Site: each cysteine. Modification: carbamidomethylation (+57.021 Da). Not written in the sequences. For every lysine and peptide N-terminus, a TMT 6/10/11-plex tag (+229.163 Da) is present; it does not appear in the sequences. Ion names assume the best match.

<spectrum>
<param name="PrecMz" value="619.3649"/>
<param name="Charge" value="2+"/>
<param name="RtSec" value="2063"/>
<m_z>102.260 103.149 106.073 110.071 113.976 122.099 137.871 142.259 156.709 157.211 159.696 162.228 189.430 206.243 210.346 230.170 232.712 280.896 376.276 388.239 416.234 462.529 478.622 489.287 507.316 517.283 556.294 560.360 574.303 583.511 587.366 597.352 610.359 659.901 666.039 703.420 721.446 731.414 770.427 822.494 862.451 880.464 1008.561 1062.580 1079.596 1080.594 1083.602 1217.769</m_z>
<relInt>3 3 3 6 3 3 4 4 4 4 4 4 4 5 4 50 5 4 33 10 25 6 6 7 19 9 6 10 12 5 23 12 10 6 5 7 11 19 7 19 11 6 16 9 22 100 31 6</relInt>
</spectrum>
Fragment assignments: y1 +K at 376.276; y2 +M at 507.316; y4 +TL at 721.446; y5 +T at 822.494; b2 +GE at 416.234; b3 +T at 517.283; b5 +TL at 731.414; b6 +M at 862.451; a2 at 388.239; a3 at 489.287; a5 at 703.420; p-H2O(2+) at 610.359; cleaved tag at 230.170
Proposed peptide: GETTLMK
Assignment confidence: 90%
Alternative assignments: none close
Molecular formula: C48[13C]8H98N10[15N]2O16S
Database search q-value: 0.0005
Precursor neutral mass: 1236.715 Da
Order not shown by the fragments: G1-E2, T4-L5

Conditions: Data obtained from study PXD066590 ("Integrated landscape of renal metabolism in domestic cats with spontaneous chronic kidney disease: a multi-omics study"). Organism: Felis catus. The proteins were cleaved with trypsin. MS/MS acquired on Orbitrap Fusion Lumos.